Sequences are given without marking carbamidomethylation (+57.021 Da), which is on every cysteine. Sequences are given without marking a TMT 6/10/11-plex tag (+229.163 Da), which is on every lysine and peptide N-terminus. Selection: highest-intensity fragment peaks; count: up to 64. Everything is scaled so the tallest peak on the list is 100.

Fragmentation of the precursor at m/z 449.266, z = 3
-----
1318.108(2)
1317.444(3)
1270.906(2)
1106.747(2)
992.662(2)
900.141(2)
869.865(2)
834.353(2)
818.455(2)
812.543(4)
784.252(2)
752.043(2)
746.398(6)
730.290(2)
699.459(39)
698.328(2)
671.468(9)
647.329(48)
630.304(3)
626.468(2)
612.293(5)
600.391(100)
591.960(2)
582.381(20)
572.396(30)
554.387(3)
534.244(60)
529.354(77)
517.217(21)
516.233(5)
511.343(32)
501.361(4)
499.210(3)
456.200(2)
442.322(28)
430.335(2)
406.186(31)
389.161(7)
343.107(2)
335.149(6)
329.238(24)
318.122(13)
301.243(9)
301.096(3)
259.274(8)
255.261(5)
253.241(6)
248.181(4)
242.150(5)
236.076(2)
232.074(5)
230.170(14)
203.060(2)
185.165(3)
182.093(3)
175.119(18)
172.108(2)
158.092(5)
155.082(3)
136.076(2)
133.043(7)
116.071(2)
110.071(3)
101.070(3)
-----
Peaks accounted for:
| m/z | ion |
|---|---|
| 175.119 | y1 |
| 335.149 | y2 |
| 406.186 | y3 |
| 534.244 | y4 |
| 647.329 | y5 |
| 746.398 | y6 |
| 329.238 | b1 |
| 442.322 | b2 |
| 529.354 | b3 |
| 600.391 | b4 |
| 699.459 | b5 |
| 812.543 | b6 |
| 158.092 | y1-NH3 |
| 318.122 | y2-NH3 |
| 389.161 | y3-NH3 |
| 516.233 | y4-H2O |
| 517.217 | y4-NH3 |
| 630.304 | y5-NH3 |
| 511.343 | b3-H2O |
| 582.381 | b4-H2O |
| 301.243 | a1 |
| 501.361 | a3 |
| 572.396 | a4 |
| 671.468 | a5 |
| 232.074 | int. AC |
| 242.150 | int. LQ |
| 101.070 | imm Q |
| 133.043 | imm C(cam) |
| 230.170 | whole tag |
Peptide call: VISAVLQACR (99%)
Modified residues: only the fixed ones
Intensity explained: 87%
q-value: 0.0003

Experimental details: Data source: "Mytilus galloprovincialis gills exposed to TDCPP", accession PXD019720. Organism: Mytilus galloprovincialis. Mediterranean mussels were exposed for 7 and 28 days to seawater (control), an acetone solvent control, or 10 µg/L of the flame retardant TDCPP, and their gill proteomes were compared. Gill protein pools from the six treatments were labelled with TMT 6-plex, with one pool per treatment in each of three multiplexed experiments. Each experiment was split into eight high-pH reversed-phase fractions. Sample details: run type: fraction series; material: gills; mixed conditions: control, solvent control (acetone) and TDCPP 10 µg/L at 7 and 28 days; extract: high pH reversed-phase peptide fraction; fraction: fraction 8. Proteolysis was carried out with trypsin. Spectrometer: LTQ Orbitrap Elite.